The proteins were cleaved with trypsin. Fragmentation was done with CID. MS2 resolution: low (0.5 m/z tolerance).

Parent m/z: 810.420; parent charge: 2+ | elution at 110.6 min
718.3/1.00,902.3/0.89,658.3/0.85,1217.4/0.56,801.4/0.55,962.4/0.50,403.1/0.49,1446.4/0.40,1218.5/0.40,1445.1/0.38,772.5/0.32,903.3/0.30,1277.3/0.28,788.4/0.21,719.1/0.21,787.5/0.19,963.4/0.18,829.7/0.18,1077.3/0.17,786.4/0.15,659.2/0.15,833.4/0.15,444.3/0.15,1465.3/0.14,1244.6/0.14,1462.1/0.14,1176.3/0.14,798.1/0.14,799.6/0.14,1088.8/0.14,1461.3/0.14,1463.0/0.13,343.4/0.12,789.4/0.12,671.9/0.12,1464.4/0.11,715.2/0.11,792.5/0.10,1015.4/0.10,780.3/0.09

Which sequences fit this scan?
1. (+229.16)-LTVDEDLSDIDR, probability 99%

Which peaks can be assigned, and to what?
y3 403.1
y6 718.3
y7 833.4
y8 962.4
y9 1077.3
y10 1176.3
y11 1277.3
b1 343.4
b2 444.3
b4 658.3
b5 787.5
b6 902.3
b7 1015.4
b9 1217.4
parent-H2O²⁺ 801.4
b4 iso1 659.2
y6 iso1 719.1
b6 iso1 903.3
y8 iso1 963.4
b9 iso1 1218.5